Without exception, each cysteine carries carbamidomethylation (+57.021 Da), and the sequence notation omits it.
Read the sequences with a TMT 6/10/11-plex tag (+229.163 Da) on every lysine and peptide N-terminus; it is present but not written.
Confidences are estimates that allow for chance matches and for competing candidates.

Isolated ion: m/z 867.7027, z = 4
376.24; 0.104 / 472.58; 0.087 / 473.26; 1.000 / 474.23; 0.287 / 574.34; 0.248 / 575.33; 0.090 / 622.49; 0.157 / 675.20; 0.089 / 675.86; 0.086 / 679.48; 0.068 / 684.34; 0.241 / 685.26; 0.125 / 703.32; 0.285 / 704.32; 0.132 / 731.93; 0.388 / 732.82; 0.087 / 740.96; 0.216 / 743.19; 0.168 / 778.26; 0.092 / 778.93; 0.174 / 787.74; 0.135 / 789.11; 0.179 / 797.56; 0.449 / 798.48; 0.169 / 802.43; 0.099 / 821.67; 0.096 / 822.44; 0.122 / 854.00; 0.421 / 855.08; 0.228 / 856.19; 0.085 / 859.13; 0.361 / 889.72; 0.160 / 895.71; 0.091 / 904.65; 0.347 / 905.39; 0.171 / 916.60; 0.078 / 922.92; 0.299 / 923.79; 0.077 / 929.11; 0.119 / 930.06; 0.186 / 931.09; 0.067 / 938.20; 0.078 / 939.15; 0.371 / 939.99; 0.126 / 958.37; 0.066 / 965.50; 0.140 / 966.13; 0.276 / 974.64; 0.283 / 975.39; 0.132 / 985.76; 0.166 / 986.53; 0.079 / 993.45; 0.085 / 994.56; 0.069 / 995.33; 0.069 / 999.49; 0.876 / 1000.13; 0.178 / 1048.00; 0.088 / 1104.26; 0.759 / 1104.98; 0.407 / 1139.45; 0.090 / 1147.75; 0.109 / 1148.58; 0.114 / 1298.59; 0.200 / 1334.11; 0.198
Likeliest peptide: unknown
Precursor neutral mass: 3466.782 Da

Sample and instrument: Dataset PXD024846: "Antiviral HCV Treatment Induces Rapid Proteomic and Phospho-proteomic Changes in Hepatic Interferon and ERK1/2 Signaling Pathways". The specimen is from Homo sapiens. Lysates reduced, alkylated, methanol/chloroform precipitated, LysC/trypsin digested, TMT10plex labelled, pooled; Fe-NTA phosphopeptide enrichment; nanoLC C18 Orbitrap, SPS-MS3 (HCD) and a second HCD-MS2 ion-trap analysis. Experimental condition: material: liver biopsy; clinical group: chronic hepatitis C virus infection; treatment: before and after direct-acting antiviral therapy mixed in TMT plex. Recorded on Orbitrap Fusion. Fragment m/z values are accurate only to about 0.5.